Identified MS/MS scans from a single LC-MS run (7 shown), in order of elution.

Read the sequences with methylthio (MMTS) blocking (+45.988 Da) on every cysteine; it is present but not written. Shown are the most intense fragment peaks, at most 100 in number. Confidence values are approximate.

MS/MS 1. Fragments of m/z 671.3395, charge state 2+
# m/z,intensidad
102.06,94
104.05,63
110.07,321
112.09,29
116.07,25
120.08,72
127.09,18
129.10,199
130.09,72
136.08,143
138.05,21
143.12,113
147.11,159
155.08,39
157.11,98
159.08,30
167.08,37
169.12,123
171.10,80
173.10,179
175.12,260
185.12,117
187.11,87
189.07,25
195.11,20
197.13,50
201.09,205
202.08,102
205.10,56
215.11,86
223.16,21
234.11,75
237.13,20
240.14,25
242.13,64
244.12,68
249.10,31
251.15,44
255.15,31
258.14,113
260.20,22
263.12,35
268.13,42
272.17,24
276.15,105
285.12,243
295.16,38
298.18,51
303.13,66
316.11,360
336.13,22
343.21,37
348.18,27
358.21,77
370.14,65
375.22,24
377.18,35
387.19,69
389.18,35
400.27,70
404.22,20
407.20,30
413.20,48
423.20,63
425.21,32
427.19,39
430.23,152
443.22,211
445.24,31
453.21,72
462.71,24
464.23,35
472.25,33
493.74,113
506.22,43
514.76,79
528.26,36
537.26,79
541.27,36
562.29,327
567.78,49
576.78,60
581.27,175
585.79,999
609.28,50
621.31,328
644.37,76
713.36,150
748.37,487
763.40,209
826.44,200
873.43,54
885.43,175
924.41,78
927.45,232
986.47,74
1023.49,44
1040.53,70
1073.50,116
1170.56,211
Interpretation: VAPSTHWGTTAGR via the M+1 peak, 0.99
Ions assigned: 110.07 is imm. H, 112.09 is imm. R-NH3, 143.12 is a2, 157.11 is y1-H2O, 175.12 is y1, 404.22 is y4, 423.20 is int. PSTH, 443.22 is y8++, 493.74 is y9++, 528.26 is y10-H2O++, 537.26 is y10++, 562.29 is y6, 576.78 is y11-H2O++, 585.79 is y11++, 609.28 is int. PSTHW, 621.31 is y12++, 748.37 is y7, 885.43 is y8, 986.47 is y9, 1073.50 is y10, 1170.56 is y11

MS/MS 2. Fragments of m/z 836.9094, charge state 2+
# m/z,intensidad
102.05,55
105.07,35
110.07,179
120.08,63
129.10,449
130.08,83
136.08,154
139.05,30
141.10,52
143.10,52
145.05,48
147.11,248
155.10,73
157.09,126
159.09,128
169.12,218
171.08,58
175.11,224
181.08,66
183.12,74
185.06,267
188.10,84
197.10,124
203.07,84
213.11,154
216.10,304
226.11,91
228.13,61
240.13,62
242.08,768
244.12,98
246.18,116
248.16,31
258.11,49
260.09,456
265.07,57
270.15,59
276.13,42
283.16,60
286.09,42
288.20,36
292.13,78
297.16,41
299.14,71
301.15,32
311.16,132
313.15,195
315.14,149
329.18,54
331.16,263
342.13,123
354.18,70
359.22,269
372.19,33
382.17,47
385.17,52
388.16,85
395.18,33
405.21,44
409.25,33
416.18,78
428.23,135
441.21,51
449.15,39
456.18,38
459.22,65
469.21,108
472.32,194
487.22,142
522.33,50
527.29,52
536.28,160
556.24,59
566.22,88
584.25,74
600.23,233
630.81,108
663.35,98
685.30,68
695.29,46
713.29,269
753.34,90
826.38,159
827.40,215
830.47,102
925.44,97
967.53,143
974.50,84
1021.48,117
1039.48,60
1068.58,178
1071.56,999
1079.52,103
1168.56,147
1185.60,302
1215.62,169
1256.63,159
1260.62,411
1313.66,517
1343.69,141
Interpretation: DSGVGANPDEEEILVK via the M+1 peak, 0.99
Ions assigned: 147.11 is y1, 203.07 is b2, 228.13 is int. VGA, 246.18 is y2, 260.09 is b3, 301.15 is int. SGVG, 342.13 is int. PDE, 416.18 is b5, 469.21 is b6-H2O, 536.28 is y9++, 827.40 is precursor-H2O++, 974.50 is y8, 1071.56 is y9, 1185.60 is y10, 1256.63 is y11, 1313.66 is y12

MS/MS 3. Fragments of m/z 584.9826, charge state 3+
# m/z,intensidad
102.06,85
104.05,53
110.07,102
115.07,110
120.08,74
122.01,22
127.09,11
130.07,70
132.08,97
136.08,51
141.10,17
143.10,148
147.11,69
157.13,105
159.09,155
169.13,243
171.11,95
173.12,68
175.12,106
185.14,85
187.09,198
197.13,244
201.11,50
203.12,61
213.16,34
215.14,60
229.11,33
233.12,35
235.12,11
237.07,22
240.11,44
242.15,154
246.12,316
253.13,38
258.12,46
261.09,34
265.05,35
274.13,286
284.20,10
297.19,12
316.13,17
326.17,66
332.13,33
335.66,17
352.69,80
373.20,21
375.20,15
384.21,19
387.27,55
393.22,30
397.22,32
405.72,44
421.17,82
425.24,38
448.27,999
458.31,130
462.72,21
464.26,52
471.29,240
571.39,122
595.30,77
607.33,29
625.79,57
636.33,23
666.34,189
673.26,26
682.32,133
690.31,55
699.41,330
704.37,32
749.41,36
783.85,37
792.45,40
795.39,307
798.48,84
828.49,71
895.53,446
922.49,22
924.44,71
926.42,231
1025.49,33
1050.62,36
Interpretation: ATSHVGEIEQELALVR via the M+1 peak, 0.90
Ions assigned: 102.06 is imm. E, 110.07 is imm. H, 175.12 is y1, 387.27 is y3, 458.31 is y4, 462.72 is b9++, 571.39 is y5, 682.32 is b7, 828.49 is y7, 924.44 is b9

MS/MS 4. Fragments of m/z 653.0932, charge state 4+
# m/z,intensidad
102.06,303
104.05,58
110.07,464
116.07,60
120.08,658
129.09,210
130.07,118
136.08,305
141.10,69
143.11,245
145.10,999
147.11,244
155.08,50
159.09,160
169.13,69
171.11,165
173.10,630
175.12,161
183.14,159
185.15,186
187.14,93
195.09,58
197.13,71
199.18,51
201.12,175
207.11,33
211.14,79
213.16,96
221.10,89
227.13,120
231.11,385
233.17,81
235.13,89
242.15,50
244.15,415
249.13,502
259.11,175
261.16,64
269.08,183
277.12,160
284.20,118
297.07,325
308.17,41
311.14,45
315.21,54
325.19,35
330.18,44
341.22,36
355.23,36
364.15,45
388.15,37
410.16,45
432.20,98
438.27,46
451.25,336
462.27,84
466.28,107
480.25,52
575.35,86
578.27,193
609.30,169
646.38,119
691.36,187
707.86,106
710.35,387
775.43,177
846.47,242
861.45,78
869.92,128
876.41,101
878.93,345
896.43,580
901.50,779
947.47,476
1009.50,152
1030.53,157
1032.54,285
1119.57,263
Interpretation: TAAVIFLHGLGDTGHSWAEALSSIR, 0.90
Ions assigned: 102.06 is imm. E, 110.07 is imm. H, 120.08 is imm. F, 145.10 is a2, 155.08 is b2-H2O, 159.09 is imm. W, 175.12 is y1, 242.15 is int. AAV, 284.20 is int. AVI, 308.17 is int. LHG, 325.19 is b4-H2O, 355.23 is int. AAVI, 438.27 is b5-H2O, 462.27 is y4, 575.35 is y5, 646.38 is y6, 707.86 is y13++, 775.43 is y7, 846.47 is y8, 869.92 is y17-H2O++, 878.93 is y17++, 947.47 is y18++, 1032.54 is y9, 1119.57 is y10

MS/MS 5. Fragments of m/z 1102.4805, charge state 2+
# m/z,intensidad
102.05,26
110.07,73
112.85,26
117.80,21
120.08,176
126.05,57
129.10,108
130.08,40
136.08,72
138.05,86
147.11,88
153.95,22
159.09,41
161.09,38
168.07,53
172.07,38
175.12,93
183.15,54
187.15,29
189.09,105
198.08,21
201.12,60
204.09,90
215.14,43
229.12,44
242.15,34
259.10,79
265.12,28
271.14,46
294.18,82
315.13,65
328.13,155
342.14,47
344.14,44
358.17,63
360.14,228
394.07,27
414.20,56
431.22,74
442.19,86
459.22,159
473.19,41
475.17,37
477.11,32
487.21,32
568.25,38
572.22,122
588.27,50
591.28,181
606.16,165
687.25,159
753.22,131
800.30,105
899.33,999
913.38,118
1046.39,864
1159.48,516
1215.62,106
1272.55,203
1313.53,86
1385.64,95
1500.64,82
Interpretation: TSGNVEDDLIIFPDDCEFK via the M+1 peak, 0.99
Ions assigned: 102.05 is imm. E, 120.08 is imm. F, 129.10 is y1-H2O, 147.11 is y1, 161.09 is a2, 172.07 is int. GN, 189.09 is b2, 201.12 is int. VE-CO, 229.12 is int. VE, 259.10 is int. SGN, 271.14 is int. GNV, 294.18 is y2, 342.14 is b4-H2O, 344.14 is int. VED, 358.17 is int. SGNV, 431.22 is a5, 442.19 is b5-NH3, 459.22 is b5, 473.19 is int. EDDL, 477.11 is int. PDDC, 572.22 is y4, 588.27 is b6, 606.16 is int. PDDCE, 687.25 is y5, 753.22 is int. PDDCEF, 800.30 is b8-H2O, 899.33 is y7, 1046.39 is y8, 1159.48 is y9, 1272.55 is y10, 1385.64 is y11

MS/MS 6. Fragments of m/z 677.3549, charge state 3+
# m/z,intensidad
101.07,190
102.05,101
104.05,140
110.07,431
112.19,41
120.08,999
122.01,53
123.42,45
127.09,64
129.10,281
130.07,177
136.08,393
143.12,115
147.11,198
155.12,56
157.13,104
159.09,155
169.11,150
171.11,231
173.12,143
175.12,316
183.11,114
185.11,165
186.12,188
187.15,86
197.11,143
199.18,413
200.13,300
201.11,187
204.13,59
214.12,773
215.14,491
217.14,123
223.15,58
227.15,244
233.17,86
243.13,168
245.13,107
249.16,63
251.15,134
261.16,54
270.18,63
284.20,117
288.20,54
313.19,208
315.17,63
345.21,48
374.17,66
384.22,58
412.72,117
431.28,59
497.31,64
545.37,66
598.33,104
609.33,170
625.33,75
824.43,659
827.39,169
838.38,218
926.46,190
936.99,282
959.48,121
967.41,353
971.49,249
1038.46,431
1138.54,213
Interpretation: IGVVQFSNNVFPEFYLR via the M+1 peak, 0.90
Ions assigned: 101.07 is imm. Q, 102.05 is imm. E, 120.08 is imm. F, 136.08 is imm. Y, 143.12 is a2, 171.11 is b2, 175.12 is y1, 270.18 is b3, 288.20 is y2, 374.17 is int. FPE, 384.22 is int. GVVQ, 412.72 is y6++, 497.31 is b5, 598.33 is y4, 824.43 is y6, 959.48 is b9, 971.49 is y7

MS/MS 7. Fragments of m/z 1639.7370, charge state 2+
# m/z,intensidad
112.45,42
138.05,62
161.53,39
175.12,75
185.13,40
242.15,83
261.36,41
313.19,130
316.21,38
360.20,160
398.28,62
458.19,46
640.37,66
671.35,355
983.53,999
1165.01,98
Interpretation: ALGALVDSCAPGLCPDWETWDPSKPVDNAR via the M+3 peak, 0.90
Ions assigned: 175.12 is y1, 185.13 is b2, 242.15 is b3, 313.19 is b4, 360.20 is y3, 640.37 is b7, 671.35 is y6, 983.53 is y9

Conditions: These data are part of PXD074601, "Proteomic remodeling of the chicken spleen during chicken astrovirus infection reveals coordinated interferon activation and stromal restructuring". This one is from Gallus gallus. Recorded for this sample: strain: specific-pathogen-free White Leghorn; material: spleen; time: 4 days post-infection. Digestion enzyme: trypsin. Instrument of acquisition: Q Exactive.